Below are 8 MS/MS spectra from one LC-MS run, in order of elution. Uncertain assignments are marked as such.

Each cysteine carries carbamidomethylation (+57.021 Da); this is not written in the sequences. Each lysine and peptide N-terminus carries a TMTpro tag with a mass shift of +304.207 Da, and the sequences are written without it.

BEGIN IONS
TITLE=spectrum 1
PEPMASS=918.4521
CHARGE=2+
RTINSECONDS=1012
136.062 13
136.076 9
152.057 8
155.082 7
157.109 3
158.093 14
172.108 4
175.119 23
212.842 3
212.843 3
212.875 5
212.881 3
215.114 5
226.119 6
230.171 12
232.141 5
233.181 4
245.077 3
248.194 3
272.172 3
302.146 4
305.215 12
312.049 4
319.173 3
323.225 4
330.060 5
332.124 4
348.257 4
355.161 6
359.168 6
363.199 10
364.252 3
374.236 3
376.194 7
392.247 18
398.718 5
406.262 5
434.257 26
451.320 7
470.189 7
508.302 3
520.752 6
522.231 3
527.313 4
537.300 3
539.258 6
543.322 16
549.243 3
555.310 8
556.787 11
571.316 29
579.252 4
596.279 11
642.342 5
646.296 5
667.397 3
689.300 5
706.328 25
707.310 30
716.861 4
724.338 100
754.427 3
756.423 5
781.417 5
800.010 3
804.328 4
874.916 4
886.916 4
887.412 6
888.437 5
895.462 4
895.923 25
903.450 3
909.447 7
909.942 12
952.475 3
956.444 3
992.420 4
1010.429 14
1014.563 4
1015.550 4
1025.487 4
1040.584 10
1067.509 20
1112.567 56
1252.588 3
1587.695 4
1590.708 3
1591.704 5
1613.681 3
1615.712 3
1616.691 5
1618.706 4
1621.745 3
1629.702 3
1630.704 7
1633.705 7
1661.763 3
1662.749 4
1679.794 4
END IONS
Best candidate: SYSR(me2)GGGDQGYGSGR
How sure: probable, 90%
Other candidates: none
Elemental formula: C70[13C]7H119N23[15N]2O27 | Theoretical neutral mass: 1834.8883 Da | Bonds covered: 11 of 14 | From protein: RNA-binding protein 3 (Rbm3, O89086) | Location: 100-114
Assignments: y7 = 724.34, b8 = 1112.57, y7-NH3 = 707.31, y7-H2O = 706.33, y1 = 175.12, b1 = 392.25, y1-NH3 = 158.09, y11 = 1010.43, cleaved tag = 305.22, precursor-NH3++ = 909.94, b8++ = 556.79, y6 = 596.28, immonium Y = 136.08, b2 = 555.31, precursor-H2O++ = 909.45, y4 = 376.19, y5 = 539.26, y4-NH3 = 359.17, b3 = 642.34, y2 = 232.14, y2-NH3 = 215.11, y6-NH3 = 579.25, y3-NH3 = 302.15, y11-H2O = 992.42, a2 = 527.31, a1 = 364.25, y3 = 319.17, y5-NH3 = 522.23, int. SR(me2) = 272.17, y1-H2O = 157.11, b2-H2O = 537.30

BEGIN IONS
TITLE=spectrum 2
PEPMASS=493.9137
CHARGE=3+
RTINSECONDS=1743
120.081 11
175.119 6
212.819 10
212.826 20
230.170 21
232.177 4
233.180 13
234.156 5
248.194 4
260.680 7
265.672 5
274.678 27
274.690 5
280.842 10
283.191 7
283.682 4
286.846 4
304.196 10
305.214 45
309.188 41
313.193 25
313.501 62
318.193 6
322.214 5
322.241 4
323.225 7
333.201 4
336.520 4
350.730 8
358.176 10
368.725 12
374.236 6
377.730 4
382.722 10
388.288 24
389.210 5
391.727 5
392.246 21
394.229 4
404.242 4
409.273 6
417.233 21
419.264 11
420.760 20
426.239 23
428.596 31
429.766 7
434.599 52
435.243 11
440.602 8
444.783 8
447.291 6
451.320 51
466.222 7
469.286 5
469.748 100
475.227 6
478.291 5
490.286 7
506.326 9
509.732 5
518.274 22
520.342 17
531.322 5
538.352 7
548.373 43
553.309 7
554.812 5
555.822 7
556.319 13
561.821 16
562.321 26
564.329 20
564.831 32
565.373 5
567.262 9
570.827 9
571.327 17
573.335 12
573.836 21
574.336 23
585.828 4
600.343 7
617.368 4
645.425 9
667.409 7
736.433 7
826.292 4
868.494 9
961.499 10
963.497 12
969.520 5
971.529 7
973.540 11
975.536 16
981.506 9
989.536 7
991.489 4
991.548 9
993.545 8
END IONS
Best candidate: SRSES(ph)SERR as its M+2 isotope
How sure: outside chance, 20%
Other candidates: SRSESS(ph)ERR as its M+2 isotope, outside chance, 20%; SRS(ph)ESSERR as its M+2 isotope, outside chance, 10%
The site of the modification is ambiguous.
Assignments (first sequence): cleaved tag = 305.21, b3-H2O++ = 309.19, b2++ = 274.68, b5-H3PO4++ = 417.23, b1 = 392.25, b4++ = 382.72, b5++ = 466.22, y1 = 175.12, b3++ = 318.19, b6++ = 509.73, b2-H2O++ = 265.67, b2-NH3 = 531.32, b3-H2O = 617.37

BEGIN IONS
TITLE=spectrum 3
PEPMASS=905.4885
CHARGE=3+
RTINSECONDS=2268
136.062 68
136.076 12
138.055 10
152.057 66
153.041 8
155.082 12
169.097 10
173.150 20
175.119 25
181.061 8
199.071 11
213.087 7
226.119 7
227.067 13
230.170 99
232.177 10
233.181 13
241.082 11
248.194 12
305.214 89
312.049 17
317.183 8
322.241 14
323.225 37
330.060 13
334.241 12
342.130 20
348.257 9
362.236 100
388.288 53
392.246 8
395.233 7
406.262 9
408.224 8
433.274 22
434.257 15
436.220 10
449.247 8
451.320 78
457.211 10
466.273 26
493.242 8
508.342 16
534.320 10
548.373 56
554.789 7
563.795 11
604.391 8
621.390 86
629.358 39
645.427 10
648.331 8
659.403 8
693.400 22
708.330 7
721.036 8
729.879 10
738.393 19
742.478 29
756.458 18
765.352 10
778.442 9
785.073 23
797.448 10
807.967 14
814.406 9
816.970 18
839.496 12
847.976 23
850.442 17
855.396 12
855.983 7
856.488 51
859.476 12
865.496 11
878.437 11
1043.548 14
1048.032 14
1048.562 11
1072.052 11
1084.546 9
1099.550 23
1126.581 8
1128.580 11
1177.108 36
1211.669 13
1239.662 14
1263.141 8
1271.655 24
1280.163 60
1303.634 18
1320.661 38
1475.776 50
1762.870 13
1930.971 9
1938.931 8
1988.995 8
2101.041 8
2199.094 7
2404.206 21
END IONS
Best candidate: GPP(ox)GPAGTNGIP(ox)GTRGPSGEP(ox)GK
How sure: favoured, 70%
Other candidates: none
Assignments: b1 = 362.24, cleaved tag = 305.21, y3 = 621.39, y1 = 451.32, y12 = 1475.78, b4 = 629.36, y22++ = 1177.11, y22+++ = 785.07, y12++ = 738.39, y2 = 508.34, y19++ = 1043.55, b11 = 1239.66, a11 = 1211.67, a1 = 334.24, y8 = 1048.56, y21++ = 1128.58, y20++ = 1072.05, b6 = 797.45, int. PP(ox)GPA = 436.22, y12-NH3++ = 729.88, int. PP(ox)GPAG = 493.24, b10 = 1126.58, int. GPA = 226.12

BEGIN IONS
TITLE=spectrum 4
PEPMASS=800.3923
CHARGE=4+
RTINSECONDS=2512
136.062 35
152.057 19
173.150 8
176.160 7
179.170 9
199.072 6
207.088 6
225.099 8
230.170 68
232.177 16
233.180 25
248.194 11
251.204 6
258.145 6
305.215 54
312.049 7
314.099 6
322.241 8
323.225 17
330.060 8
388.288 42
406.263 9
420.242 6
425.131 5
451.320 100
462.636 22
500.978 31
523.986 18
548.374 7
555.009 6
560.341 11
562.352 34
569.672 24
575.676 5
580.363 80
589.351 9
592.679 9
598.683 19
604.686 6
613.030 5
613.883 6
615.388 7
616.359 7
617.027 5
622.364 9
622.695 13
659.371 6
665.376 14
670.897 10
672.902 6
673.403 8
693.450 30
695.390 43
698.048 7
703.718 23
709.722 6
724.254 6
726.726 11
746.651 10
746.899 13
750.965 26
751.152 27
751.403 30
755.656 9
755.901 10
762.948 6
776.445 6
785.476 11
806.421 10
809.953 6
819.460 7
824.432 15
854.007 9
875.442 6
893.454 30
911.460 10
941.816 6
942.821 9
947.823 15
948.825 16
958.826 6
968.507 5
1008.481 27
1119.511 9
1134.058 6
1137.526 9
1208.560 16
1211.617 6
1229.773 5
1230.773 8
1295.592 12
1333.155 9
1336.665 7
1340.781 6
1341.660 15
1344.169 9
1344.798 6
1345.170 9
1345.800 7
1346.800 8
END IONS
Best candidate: TKKDDS(ph)HSAEDS(ph)EDEK as its M+1 isotope
How sure: probable, 95%
Other candidates: none
Elemental formula: C103[13C]28H215N25[15N]8O53P2 | Theoretical neutral mass: 3196.5320 Da | Bonds covered: 7 of 15 | From protein: Nuclear ubiquitous casein and cyclin-dependent kinase substrate 1 (Nucks1, Q80XU3) | Location: 68-83
Assignments: y1 = 451.32, y2 = 580.36, cleaved tag = 305.22, y3 = 695.39, y2-H2O = 562.35, b5+++ = 500.98, b4++ = 693.45, y5-H3PO4 = 893.45, y6-H3PO4 = 1008.48, b5++ = 750.97, b4+++ = 462.64, y8-H3PO4 = 1208.56, y4 = 824.43, y9-H3PO4 = 1295.59, b6-H3PO4++ = 785.48, y4-H2O = 806.42, b1 = 406.26, y7-H3PO4 = 1137.53, b7-H3PO4++ = 854.01

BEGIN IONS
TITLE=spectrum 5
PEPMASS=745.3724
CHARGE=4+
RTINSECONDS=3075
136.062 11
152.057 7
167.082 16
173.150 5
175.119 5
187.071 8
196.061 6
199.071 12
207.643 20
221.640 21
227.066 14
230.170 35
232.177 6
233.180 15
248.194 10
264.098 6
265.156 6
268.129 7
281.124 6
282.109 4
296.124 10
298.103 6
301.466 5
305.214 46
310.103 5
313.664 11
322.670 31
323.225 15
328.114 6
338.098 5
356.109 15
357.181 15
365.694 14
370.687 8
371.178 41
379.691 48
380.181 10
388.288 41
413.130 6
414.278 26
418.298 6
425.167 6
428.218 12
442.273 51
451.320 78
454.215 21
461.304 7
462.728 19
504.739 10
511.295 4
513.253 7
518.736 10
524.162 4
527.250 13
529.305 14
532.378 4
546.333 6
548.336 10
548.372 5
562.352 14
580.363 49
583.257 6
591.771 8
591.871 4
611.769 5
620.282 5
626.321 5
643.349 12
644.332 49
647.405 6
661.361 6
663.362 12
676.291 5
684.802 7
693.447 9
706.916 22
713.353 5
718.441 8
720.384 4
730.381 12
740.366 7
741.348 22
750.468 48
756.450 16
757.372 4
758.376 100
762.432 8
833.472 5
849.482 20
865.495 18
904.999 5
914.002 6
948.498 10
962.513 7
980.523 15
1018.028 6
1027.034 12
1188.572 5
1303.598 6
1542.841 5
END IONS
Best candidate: HSDNPS(ph)EEGEVKDDGLEK as its M+1 isotope
How sure: secure, 99%
Other candidates: none
Elemental formula: C104[13C]21H201N26[15N]6O48P | Theoretical neutral mass: 2976.4535 Da | Bonds covered: 15 of 17 | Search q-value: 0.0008 | From protein: Chromodomain-helicase-DNA-binding protein 2 (Chd2, E9PZM4) | Location: 1368-1385
Assignments: b4 = 758.38, y1 = 451.32, b1 = 442.27, b3 = 644.33, y2 = 580.36, y4 = 750.47, b4++ = 379.69, cleaved tag = 305.21, b4-NH3++ = 371.18, b3++ = 322.67, a1 = 414.28, y7++ = 706.92, b4-NH3 = 741.35, b1++ = 221.64, y10++ = 849.48, b6-H3PO4++ = 462.73, y5 = 865.50, y8++ = 756.45, y6 = 980.52, y2-H2O = 562.35, b2 = 529.31, b7-H3PO4++ = 527.25, int. KDD = 663.36, a4 = 730.38, b5++ = 428.22, b3-H2O++ = 313.66, int. KD = 548.34, y3 = 693.45, int. VKDD = 762.43, int. EG = 187.07, b4-H2O++ = 370.69, int. GEVK = 718.44, b8-H3PO4++ = 591.77, y6-H2O = 962.51, b4-H2O = 740.37, b10-H3PO4++ = 684.80, b2++ = 265.16, y11++ = 914.00, int. VKD = 647.41, b3-H2O = 626.32, y11-H2O++ = 905.00, b9-H3PO4++ = 620.28, int. KDDG = 720.38, int. VK = 532.38, b2-H2O = 511.30

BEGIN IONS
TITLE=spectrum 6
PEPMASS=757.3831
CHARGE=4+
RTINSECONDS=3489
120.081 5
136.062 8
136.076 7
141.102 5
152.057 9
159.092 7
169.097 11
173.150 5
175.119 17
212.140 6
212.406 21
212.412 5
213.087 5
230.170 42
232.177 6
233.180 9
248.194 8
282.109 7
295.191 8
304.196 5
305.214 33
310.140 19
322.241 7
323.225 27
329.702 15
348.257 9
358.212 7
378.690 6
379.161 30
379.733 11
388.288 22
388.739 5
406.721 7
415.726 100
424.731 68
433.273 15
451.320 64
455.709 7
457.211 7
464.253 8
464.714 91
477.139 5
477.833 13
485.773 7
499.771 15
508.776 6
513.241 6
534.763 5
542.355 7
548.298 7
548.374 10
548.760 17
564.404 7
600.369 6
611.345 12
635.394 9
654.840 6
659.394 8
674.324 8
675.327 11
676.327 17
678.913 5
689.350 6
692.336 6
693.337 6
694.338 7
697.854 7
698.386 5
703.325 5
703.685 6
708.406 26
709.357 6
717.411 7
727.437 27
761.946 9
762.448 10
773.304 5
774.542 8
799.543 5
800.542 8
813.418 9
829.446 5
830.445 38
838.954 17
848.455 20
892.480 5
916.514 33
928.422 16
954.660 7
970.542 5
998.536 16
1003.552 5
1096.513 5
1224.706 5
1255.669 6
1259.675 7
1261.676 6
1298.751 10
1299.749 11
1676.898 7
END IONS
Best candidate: QRS(ph)GDPAPPDS(ph)PSWEAKK as its M+1 isotope
How sure: probable, 95%
Other candidates: none
Elemental formula: C108[13C]21H206N28[15N]6O44P2 | Theoretical neutral mass: 3024.4929 Da | Bonds covered: 13 of 17 | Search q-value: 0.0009 | From protein: Splicing factor, arginine/serine-rich 19 (Scaf1, Q5U4C3) | Location: 508-525
Assignments: b5-H3PO4++ = 415.73, b5++ = 464.71, y1 = 451.32, b5-H3PO4 = 830.45, cleaved tag = 305.21, y11-H3PO4++ = 916.51, y7++ = 727.44, int. PPD = 310.14, b7++ = 548.76, b7-H3PO4 = 998.54, b5 = 928.42, b3-H3PO4++ = 329.70, b7-H3PO4++ = 499.77, b1 = 433.27, y3++ = 477.83, int. PA = 169.10, y8-H3PO4++ M+1 = 762.45, y5++ = 635.39, y8-H3PO4++ = 761.95, b2++ = 295.19, b6-H3PO4++ = 464.25, b5-H2O++ = 455.71, b4-H3PO4++ = 358.21, y3 = 954.66, immonium W = 159.09, y4++ = 542.36, b8-H3PO4++ = 548.30, b3++ = 378.69, b6++ = 513.24, int. DP = 213.09, b7 = 1096.51, int. PA-CO = 141.10, int. PPDS(ph) = 477.14, b10++ = 703.33, int. PSWEAK = 1003.55, y6++ = 678.91

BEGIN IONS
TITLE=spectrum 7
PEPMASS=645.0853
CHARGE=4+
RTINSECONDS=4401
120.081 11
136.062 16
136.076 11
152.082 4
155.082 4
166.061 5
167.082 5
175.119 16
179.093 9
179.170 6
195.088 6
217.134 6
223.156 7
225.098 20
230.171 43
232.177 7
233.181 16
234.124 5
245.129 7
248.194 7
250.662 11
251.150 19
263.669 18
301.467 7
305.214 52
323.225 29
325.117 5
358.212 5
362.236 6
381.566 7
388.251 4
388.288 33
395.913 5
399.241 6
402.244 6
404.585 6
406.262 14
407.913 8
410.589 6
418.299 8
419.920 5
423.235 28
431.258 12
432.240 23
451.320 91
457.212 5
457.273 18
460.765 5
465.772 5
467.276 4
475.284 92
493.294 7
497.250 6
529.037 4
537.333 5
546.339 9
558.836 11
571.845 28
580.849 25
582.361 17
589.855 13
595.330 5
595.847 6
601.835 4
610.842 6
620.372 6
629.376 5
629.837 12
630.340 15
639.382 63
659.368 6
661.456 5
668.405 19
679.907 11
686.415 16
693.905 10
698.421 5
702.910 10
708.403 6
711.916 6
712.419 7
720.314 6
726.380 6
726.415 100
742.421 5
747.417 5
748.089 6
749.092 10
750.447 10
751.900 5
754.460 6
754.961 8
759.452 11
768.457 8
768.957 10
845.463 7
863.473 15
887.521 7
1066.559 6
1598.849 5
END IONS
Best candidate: TSPS(ph)KS(ph)PFLHSGMK as its M+1 isotope
How sure: uncertain, 50%
Other candidates: TS(ph)PSKS(ph)PFLHSGMK as its M+1 isotope, uncertain, 50%
The site of the modification is ambiguous.
From protein: AT-rich interactive domain-containing protein 1A (Arid1a, A2BH40) | Location: 1600-1613
Assignments (first sequence): y4 = 726.42, b2-H2O = 475.28, y1 = 451.32, y3 = 639.38, cleaved tag = 305.21, y5-H2O++ = 423.24, y5++ = 432.24, y2 = 582.36, b6-H3PO4++ M+1 = 630.34, y5 = 863.47, b1 = 406.26, b6-H3PO4++ = 629.84, immonium F = 120.08, b5-H3PO4++ = 546.34, b2 = 493.29, y5-H2O = 845.46, y8++ = 610.84, b4-H3PO4 = 659.37, y4-H2O = 708.40, b8-H3PO4++ = 751.90, int. PFL = 358.21, b5++ = 595.33, y8-H2O++ = 601.84

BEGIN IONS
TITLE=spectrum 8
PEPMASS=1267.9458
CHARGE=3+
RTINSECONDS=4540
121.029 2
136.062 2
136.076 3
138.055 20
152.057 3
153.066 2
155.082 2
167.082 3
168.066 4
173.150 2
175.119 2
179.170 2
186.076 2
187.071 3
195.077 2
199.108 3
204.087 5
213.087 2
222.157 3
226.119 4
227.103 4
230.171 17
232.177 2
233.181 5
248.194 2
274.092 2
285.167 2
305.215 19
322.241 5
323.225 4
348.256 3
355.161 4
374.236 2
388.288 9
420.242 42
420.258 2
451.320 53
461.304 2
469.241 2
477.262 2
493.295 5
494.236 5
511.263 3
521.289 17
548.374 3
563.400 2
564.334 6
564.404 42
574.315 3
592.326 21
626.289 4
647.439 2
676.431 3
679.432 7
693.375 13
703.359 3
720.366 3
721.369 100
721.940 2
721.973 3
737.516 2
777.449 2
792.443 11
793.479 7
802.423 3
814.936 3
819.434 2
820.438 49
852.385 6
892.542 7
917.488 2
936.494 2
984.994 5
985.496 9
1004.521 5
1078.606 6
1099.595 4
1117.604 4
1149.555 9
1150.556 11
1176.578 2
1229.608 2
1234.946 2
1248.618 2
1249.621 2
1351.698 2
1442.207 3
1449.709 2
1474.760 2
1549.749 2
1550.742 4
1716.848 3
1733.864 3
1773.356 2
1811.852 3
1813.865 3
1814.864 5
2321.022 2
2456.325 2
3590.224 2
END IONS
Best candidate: DTAEVPSLPEQRPEDGNAAS(ph)SGEGEVNDIK as its M+2 isotope
How sure: favoured, 75%
Other candidates: DTAEVPSLPEQ(deam)RPEDGNAAS(ph)SGEGEVNDIK as its M+1 isotope, outside chance, 10%; DTAEVPSLPEQRPEDGNAASS(ph)GEGEVNDIK as its M+2 isotope, outside chance, 5%
From protein: Nucleolar and spindle-associated protein 1 (Nusap1, Q9ERH4) | Location: 133-162
Assignments (first sequence): b4 = 721.37, y1 = 451.32, b5 = 820.44, b1 = 420.24, y2 = 564.40, b3 = 592.33, cleaved tag = 305.22, b2 = 521.29, a4 = 693.38, a5 = 792.44, b15++ M+1 = 985.50, y4 = 793.48, y5 = 892.54, y3 = 679.43, y7 = 1078.61, a3 = 564.33, a2 = 493.30, b7 = 1004.52, b15++ = 984.99, int. PE = 227.10, b8 = 1117.60, b8-H2O = 1099.60, int. PEQ = 355.16, b3-H2O = 574.32, int. PEQR = 511.26, int. GE = 187.07, y15-H3PO4 = 1733.86, b4-H2O = 703.36, int. PE-CO = 199.11, b5-H2O = 802.42, y10 = 1351.70, int. QR = 285.17, b6 = 917.49

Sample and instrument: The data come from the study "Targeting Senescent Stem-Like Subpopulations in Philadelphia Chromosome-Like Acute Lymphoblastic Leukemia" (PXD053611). The sample originates from Mus musculus. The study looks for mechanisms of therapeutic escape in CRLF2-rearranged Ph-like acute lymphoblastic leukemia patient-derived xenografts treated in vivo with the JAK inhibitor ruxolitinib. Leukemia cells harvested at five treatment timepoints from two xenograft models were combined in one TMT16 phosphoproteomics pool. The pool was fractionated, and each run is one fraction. Recorded for this sample: run type: fraction series; material: leukemia cells from xenograft; health: CRLF2-rearranged Ph-like B-cell acute lymphoblastic leukemia; treatment: ruxolitinib in vivo; extract: TiO2 phosphopeptide enrichment; mixed channels: ruxolitinib 0, 3, 7, 28, 56 days in two xenograft models; fraction: 14. The proteins had been digested by trypsin. Measured on Q Exactive HF (HCD).